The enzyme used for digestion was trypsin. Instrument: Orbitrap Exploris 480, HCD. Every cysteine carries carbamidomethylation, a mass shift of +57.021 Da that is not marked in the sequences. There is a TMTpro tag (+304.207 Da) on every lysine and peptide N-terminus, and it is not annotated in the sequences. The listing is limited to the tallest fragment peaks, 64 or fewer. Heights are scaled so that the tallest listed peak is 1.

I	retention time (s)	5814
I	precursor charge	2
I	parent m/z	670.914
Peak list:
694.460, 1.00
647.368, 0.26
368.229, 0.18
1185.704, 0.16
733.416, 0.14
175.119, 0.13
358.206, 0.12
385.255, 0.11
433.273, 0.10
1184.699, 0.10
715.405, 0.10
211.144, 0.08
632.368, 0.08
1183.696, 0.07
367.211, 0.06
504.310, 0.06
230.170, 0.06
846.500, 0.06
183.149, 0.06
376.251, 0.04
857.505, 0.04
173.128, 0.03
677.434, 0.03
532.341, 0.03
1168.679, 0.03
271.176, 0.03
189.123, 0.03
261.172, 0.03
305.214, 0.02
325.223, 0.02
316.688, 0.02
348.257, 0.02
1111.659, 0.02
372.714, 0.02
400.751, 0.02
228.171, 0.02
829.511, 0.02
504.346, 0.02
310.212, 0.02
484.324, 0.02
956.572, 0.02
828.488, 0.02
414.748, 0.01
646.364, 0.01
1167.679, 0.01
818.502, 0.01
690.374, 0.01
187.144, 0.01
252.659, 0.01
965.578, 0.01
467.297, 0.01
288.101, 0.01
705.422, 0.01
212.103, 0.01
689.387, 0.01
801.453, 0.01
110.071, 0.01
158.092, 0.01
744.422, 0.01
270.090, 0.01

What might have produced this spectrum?
AGVDPLVPLR
Estimated confidence: high, 99%

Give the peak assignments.
158.092 -> y1-NH3+ | 175.119 -> y1+ | 183.149 -> int PL-CO | 211.144 -> int PL | 271.176 -> y2-NH3+ | 305.214 -> tag ion | 310.212 -> int PLV | 348.257 -> a1+ | 368.229 -> y3-NH3+ | 376.251 -> b1+ | 385.255 -> y3+ | 433.273 -> b2+ | 467.297 -> y4-NH3+ | 484.324 -> y4+ | 504.346 -> a3+ | 532.341 -> b3+ | 647.368 -> b4+ | 677.434 -> y6-NH3+ | 694.460 -> y6+ | 744.422 -> b5+ | 829.511 -> a6+ | 857.505 -> b6+ | 956.572 -> b7+ | 965.578 -> y9+

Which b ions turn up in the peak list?
b1, b2, b3, b4, b5, b6 and b7.